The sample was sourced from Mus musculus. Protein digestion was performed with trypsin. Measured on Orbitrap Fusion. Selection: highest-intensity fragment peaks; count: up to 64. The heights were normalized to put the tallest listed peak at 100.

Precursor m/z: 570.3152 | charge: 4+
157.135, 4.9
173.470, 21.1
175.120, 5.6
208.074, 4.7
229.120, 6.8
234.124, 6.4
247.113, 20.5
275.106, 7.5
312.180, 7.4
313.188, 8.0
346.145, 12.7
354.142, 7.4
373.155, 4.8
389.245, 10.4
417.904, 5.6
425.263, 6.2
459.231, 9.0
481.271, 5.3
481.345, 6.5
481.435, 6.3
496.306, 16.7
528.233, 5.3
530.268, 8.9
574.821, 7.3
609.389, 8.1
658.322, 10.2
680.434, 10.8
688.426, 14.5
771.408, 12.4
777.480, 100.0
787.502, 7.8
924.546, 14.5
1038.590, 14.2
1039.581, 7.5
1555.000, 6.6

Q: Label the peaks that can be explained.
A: y1+ +R = 175.120; y2+ +H = 312.180; y3+ +I = 425.263; y4+ +A = 496.306; y5+ +I = 609.389; y6+ +A = 680.434; y7+ +P = 777.480; y7++ = 389.245; y8+ +F = 924.546; y9+ +N = 1038.590; b2+ +C[+58.0055]I = 275.106; b3+ +A = 346.145; b4+ +L = 459.231; b5+ +A = 530.268; b6+ +Q = 658.322; b7+ +L = 771.408; a2+ = 247.113; internal VE = 229.120; internal LAQ = 313.188

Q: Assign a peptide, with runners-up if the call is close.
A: C[+58.0055]IALAQLLVEQNFPAIAIHR
ID confidence: 99%

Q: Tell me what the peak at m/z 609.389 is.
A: m/z 609.389 represents y5+, namely the last 5 residues (IAIHR), charge 1+.

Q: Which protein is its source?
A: Spliceosome RNA helicase Ddx39b (Ddx39b, Q9Z1N5), residues 300 to 319.

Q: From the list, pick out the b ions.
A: b2, b3, b4, b5, b6 and b7.

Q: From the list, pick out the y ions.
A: y1, y2, y3, y4, y5, y6, y7, y8 and y9.